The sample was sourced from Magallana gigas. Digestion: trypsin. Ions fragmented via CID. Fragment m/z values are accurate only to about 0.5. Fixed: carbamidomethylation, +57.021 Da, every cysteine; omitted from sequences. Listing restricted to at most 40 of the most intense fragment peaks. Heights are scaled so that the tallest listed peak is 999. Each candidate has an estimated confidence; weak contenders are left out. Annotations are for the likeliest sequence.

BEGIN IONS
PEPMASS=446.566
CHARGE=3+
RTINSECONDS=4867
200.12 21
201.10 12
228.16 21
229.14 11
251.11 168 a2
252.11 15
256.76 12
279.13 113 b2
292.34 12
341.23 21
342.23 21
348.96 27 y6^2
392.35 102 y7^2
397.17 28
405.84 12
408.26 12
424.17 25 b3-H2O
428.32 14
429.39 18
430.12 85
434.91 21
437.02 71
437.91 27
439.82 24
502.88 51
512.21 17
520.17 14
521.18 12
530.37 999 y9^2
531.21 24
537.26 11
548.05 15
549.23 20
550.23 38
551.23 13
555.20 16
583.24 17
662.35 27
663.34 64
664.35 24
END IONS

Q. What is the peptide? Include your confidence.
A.
  DYYLSLAHTVR | almost certain